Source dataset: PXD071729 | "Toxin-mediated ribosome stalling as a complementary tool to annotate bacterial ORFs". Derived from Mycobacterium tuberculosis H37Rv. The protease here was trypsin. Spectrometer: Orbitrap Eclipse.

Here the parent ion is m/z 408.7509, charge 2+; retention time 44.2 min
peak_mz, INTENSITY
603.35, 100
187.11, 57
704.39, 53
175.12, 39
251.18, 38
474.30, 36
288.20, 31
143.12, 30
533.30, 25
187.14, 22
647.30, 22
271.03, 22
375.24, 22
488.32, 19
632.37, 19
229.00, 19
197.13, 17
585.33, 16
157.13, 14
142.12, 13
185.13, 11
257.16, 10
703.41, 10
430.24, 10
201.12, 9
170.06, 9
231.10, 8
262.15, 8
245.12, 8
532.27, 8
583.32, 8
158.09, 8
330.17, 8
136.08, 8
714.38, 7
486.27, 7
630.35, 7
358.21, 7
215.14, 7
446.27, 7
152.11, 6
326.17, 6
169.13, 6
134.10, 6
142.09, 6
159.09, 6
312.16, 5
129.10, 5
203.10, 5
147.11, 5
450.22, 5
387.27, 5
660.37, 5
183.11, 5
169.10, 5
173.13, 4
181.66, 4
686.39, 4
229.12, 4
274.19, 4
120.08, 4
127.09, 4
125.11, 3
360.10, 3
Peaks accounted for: 175.12 is y1 | 274.19 is y2 | 446.27 is y4 | 533.30 is y5 | 632.37 is y6 | 703.41 is y7 | 185.13 is b2 | 158.09 is y1-NH3 | 257.16 is y2-NH3 | 686.39 is y7-NH3 | 157.13 is a2
Candidate sequences:
1. LAVSTAVR (confidence 80%)
2. IGLSATVR (confidence 15%)
Measured neutral mass: 815.487 Da
Likely co-fragmented peptide: LTEVLSR [z=2] - 215.14 is b2 | 262.15 is y2 | 375.24 is y3 | 474.30 is y4 | 603.35 is y5 | 704.39 is y6